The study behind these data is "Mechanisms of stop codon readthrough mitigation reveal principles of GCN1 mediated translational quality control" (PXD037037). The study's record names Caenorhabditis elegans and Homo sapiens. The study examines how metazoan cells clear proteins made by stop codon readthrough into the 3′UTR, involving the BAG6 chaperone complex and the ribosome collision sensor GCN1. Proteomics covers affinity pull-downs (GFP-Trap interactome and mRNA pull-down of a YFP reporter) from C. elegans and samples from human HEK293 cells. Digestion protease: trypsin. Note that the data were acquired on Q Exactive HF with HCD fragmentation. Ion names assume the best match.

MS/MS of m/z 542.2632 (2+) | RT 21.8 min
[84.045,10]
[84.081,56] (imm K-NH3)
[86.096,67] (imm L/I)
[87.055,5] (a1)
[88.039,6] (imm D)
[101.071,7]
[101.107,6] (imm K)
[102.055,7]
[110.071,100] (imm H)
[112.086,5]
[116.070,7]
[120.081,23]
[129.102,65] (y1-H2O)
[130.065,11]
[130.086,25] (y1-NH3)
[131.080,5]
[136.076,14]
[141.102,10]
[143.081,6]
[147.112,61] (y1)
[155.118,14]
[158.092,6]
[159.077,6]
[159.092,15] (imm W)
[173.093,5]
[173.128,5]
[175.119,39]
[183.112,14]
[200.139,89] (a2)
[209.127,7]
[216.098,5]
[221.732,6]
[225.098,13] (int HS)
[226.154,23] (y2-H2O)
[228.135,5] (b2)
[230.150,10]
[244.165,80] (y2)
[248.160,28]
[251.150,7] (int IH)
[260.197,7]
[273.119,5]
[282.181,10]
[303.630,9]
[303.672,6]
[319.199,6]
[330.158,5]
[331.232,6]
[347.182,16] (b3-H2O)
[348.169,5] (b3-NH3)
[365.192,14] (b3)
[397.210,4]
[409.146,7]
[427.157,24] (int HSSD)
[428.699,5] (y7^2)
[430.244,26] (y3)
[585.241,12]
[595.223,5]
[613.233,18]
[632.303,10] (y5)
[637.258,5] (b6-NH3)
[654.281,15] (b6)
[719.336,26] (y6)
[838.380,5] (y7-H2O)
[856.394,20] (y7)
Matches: {"NIHSSDWPK": "confident, 99%"}
Mods: none
Elemental formula: C48H70N14O15
Calculated mass: 1082.5145 Da
Error: -2.5 ppm
Intensity explained: 69%
Cleavages seen: 6 of 8
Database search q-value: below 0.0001
Source protein: RNA transcription, translation and transport factor protein (RTRAF, Q9Y224)
Location: 50-58
Observed mass: 1082.512 Da
Stretches of unproven order: N1-I2, S5-D6